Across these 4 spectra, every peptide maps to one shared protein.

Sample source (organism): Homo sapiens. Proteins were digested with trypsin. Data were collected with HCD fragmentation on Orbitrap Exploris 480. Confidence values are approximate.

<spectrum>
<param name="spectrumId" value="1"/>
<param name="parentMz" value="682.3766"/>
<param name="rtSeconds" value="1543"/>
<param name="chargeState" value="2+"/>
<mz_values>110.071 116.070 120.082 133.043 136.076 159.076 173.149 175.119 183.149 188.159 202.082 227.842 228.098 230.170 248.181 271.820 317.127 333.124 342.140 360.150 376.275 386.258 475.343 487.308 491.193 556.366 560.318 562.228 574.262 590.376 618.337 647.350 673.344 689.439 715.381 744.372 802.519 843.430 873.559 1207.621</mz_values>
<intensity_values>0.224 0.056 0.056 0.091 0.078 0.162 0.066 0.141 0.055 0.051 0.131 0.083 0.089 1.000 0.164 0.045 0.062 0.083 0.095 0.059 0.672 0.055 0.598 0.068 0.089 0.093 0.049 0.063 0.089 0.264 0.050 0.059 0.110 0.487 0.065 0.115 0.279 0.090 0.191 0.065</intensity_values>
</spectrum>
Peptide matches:
  SASNMAIVDVK[TMT6plex], probability 99%
Peak identities:
tag ion: 230.170
y1: 376.275
y2: 475.343
y4: 689.439
y5: 802.519
y3: 590.376
y6: 873.559
b2: 159.076
internal SN: 202.082
b4-H2O: 342.140
b3-H2O: 228.098
b5: 491.193
internal SNM: 333.124
b6: 562.228
internal NMA: 317.127
b4: 360.150

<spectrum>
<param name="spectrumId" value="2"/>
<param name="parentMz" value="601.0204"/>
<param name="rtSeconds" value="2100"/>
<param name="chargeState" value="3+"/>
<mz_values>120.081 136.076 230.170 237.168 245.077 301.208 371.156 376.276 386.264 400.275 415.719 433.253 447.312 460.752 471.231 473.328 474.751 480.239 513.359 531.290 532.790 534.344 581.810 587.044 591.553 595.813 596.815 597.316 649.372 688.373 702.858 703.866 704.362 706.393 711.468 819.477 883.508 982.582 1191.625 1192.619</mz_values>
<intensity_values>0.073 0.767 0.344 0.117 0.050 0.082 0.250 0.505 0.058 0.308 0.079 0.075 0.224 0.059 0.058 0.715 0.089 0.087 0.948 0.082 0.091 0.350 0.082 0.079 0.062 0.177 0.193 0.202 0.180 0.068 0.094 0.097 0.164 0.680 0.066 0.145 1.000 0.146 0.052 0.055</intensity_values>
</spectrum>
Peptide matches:
  [TMT6plex]-AVLPTGDVIGDSAK[TMT6plex], probability 99%
Peak identities:
b7: 883.508
b3: 513.359
y5: 706.393
y1: 376.276
y3: 534.344
tag ion: 230.170
b2: 400.275
internal PTGD: 371.156
y2: 447.312
y4: 649.372
b8: 982.582
y6: 819.477
b1: 301.208

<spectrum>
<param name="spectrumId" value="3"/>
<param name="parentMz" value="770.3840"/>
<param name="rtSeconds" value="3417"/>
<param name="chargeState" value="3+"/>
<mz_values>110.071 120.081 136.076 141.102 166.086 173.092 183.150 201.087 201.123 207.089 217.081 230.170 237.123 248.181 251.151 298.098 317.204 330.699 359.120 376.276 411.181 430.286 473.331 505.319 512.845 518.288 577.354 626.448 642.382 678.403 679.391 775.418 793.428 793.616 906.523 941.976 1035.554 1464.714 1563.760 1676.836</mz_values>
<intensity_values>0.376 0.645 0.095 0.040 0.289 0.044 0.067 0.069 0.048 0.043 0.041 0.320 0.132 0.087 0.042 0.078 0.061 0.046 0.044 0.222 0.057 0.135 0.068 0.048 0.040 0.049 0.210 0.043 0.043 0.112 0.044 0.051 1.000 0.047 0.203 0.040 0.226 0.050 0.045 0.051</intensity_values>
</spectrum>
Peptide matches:
  [TMT6plex]-SLFTDLEAENDVLHC[Carbamidomethyl]VAF, probability 99%
Peak identities:
b5: 793.428
immonium F: 120.081
immonium H: 110.071
tag ion: 230.170
y1: 166.086
b7: 1035.554
b3: 577.354
b2: 430.286
y2: 237.123
b4: 678.403
internal HC[Carbamidomethyl]: 298.098
internal EA: 201.087
b1: 317.204
internal LHC[Carbamidomethyl]: 411.181
b5-H2O: 775.418
b11: 1464.714
b12: 1563.760
internal END: 359.120
internal EA-CO: 173.092
internal LH: 251.151
internal TD: 217.081

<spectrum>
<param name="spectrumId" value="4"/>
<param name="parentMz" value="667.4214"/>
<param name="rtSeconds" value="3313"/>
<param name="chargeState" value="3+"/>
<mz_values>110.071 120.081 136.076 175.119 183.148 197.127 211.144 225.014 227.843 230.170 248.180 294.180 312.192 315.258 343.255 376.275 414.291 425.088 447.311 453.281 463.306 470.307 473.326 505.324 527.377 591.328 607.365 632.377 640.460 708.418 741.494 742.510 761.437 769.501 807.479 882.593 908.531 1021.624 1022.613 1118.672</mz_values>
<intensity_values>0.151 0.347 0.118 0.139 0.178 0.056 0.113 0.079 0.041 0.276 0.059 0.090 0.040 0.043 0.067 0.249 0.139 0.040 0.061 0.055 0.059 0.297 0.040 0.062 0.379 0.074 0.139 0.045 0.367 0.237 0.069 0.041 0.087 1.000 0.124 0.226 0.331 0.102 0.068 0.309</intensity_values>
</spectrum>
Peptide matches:
  [TMT6plex]-IALLEIPLTVTHPVVR, probability 99%
Peak identities:
b5: 769.501
b3: 527.377
b4: 640.460
y8: 908.531
y10: 1118.672
y4: 470.307
tag ion: 230.170
y6: 708.418
b6: 882.593
internal IP-CO: 183.148
immonium H: 110.071
y1: 175.119
y5: 607.365
b2: 414.291
y7: 807.479
internal IP: 211.144
y9: 1021.624
internal PLT-H2O: 294.180
b1: 343.255
internal PV: 197.127
y4-NH3: 453.281
a1: 315.258
internal PLT: 312.192

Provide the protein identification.
Alpha-2-macroglobulin (A2M, P01023).

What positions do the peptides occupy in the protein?
SLFTDLEAENDVLHCVAF (72-89), AVLPTGDVIGDSAK (544-557), IALLEIPLTVTHPVVR (1107-1122), SASNMAIVDVK (1374-1384).

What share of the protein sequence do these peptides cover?
Of 1474 residues, they cover 59 (4%).